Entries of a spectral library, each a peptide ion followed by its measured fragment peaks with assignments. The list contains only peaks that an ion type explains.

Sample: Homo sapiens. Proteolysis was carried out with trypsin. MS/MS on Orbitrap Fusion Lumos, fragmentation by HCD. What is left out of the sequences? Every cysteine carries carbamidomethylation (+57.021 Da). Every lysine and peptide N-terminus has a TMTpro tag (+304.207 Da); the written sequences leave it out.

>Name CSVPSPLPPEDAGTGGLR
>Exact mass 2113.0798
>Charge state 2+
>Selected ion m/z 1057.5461
175.119 / 101 (y1)
305.215 / 73 (whole tag)
437.251 / 65 (a1)
465.246 / 284 (b1)
524.283 / 69 (a2)
534.267 / 76 (b2-H2O)
535.269 / 89 (y11²⁺)
552.278 / 636 (b2)
560.316 / 40 (y6)
623.351 / 406 (a3)
631.352 / 726 (y7)
633.336 / 161 (b3-H2O)
651.346 / 1000 (b3)
746.379 / 130 (y8)
748.397 / 36 (b4)
817.415 / 30 (b5-H2O)
835.430 / 195 (b5)
972.476 / 103 (y10)
1017.574 / 61 (a7)
1018.576 / 74 (a7 M+1)
1045.566 / 203 (b7)
1046.570 / 229 (b7 M+1)
1049.041 / 78 (p-NH3²⁺)
1052.503 / 97 (y11-NH3)
1069.527 / 573 (y11)
1182.612 / 29 (y12)
1183.615 / 39 (y12 M+1)
1279.663 / 194 (y13)
1280.667 / 252 (y13 M+1)
1366.694 / 71 (y14)
1367.698 / 85 (y14 M+1)
1445.742 / 38 (y15-H2O)
1446.738 / 65 (y15-H2O M+1)
1463.748 / 841 (y15)
1562.821 / 46 (y16)
1649.844 / 72 (y17)
Estimated probability: 0.99

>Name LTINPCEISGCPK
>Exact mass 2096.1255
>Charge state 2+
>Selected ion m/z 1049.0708
305.214 / 202 (whole tag)
387.133 / 82 (internal PCE)
390.303 / 165 (a1)
418.298 / 531 (b1)
451.320 / 117 (y1)
491.353 / 36 (a2)
500.217 / 32 (internal PCEI)
501.336 / 90 (b2-H2O)
519.346 / 500 (b2)
548.373 / 1000 (y2)
604.436 / 100 (a3)
614.419 / 84 (b3-H2O)
632.430 / 393 (b3)
676.338 / 26 (y9²⁺)
708.403 / 133 (y3)
718.478 / 107 (a4)
746.473 / 779 (b4)
765.425 / 235 (y4)
843.525 / 23 (b5)
852.457 / 335 (y5)
965.539 / 140 (y6)
1003.557 / 34 (b6)
1040.566 / 72 (p-NH3²⁺)
1041.059 / 159 (p-NH3²⁺ M+1)
1094.585 / 74 (y7)
1132.600 / 194 (b7)
1245.682 / 113 (b8)
1246.688 / 139 (b8 M+1)
1254.613 / 32 (y8)
1315.696 / 31 (b9-NH3)
1332.718 / 41 (b9)
1333.717 / 63 (b9 M+1)
1334.650 / 24 (y9-NH3)
1351.668 / 351 (y9)
1465.710 / 110 (y10)
1521.779 / 24 (a11)
1549.767 / 69 (b11)
1679.835 / 29 (y12)
Estimated probability: 0.99

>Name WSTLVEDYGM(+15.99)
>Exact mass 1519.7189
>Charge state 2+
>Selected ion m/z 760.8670
136.076 / 440 (imm(Y))
159.077 / 549 (y2-CH4SO)
159.092 / 200 (imm(W))
166.053 / 676 (y1)
197.129 / 22 (internal TL-H2O)
201.123 / 30 (internal VE-CO)
205.064 / 55 (y2-H2O)
215.139 / 24 (internal TL)
217.082 / 22 (internal ED-CO)
223.075 / 973 (y2)
227.067 / 45 (internal ED-H2O)
229.118 / 40 (internal VE)
245.077 / 67 (internal ED)
251.103 / 76 (internal DY-CO)
279.097 / 30 (internal DY)
305.215 / 139 (whole tag)
322.140 / 39 (y3-CH4SO)
344.145 / 96 (internal VED)
386.138 / 193 (y3)
437.167 / 23 (y4-CH4SO)
463.300 / 82 (a1)
491.294 / 290 (b1)
501.165 / 28 (y4)
550.331 / 21 (a2)
560.316 / 28 (b2-H2O)
578.326 / 133 (b2)
651.379 / 55 (a3)
661.363 / 236 (b3-H2O)
679.374 / 563 (b3)
764.462 / 113 (a4)
774.447 / 142 (b4-H2O)
792.458 / 1000 (b4)
863.532 / 76 (a5)
891.526 / 458 (b5)
1020.567 / 229 (b6)
1117.582 / 46 (b7-H2O)
1135.593 / 777 (b7)
1270.665 / 61 (a8)
1298.656 / 60 (b8)
1355.677 / 37 (b9)
Estimated probability: 0.99

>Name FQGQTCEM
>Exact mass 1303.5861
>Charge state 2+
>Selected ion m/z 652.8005
120.081 / 28 (imm(F))
150.058 / 180 (y1)
186.087 / 177 (internal QG)
234.090 / 51 (internal TC-CO)
244.075 / 42 (internal TC-H2O)
261.090 / 514 (y2-H2O)
262.086 / 424 (internal TC)
269.124 / 90 (internal GQT-H2O)
272.070 / 37 (internal CE-H2O)
279.101 / 58 (y2)
287.135 / 39 (internal GQT)
290.080 / 349 (internal CE)
305.214 / 147 (whole tag)
391.128 / 124 (internal TCE)
421.121 / 126 (y3-H2O)
424.288 / 140 (a1)
439.131 / 120 (y3)
452.283 / 904 (b1)
540.179 / 29 (y4)
552.347 / 105 (a2)
580.342 / 1000 (b2)
620.337 / 70 (b3-NH3)
637.363 / 621 (b3)
737.426 / 238 (a4)
748.395 / 38 (b4-NH3)
765.421 / 942 (b4)
838.473 / 107 (a5)
848.458 / 273 (b5-H2O)
849.449 / 65 (b5-NH3)
866.469 / 371 (b5)
998.504 / 117 (a6)
1008.485 / 33 (b6-H2O)
1009.471 / 26 (b6-NH3)
1026.497 / 126 (b6)
1155.539 / 53 (b7)
Estimated probability: 0.99

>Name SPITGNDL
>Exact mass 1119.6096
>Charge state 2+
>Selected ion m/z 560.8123
141.066 / 13 (internal TG-H2O)
159.077 / 84 (internal TG)
172.072 / 68 (internal GN)
183.149 / 32 (internal PI-CO)
202.082 / 27 (internal ND-CO)
211.144 / 13 (internal PI)
229.118 / 30 (y2-H2O)
230.077 / 114 (internal ND)
247.129 / 158 (y2)
255.109 / 13 (internal TGN-H2O)
273.120 / 97 (internal TGN)
287.099 / 133 (internal GND)
294.181 / 12 (internal PIT-H2O)
305.215 / 48 (whole tag)
312.192 / 23 (internal PIT)
343.162 / 14 (y3-H2O)
344.146 / 24 (y3-NH3)
361.172 / 21 (y3)
364.253 / 45 (a1)
388.147 / 219 (internal TGND)
392.248 / 754 (b1)
400.183 / 13 (y4-H2O)
401.167 / 23 (y4-NH3)
471.290 / 49 (b2-H2O)
489.301 / 50 (b2)
501.231 / 19 (y5-H2O)
502.215 / 57 (y5-NH3)
519.241 / 26 (y5)
574.390 / 440 (a3)
598.283 / 21 (internal PITGND)
602.385 / 1000 (b3)
675.437 / 40 (a4)
685.422 / 46 (b4-H2O)
703.432 / 265 (b4)
742.442 / 38 (b5-H2O)
760.454 / 154 (b5)
846.501 / 27 (a6)
874.496 / 79 (b6)
972.497 / 33 (b7-NH3)
989.522 / 79 (b7)
Estimated probability: 0.99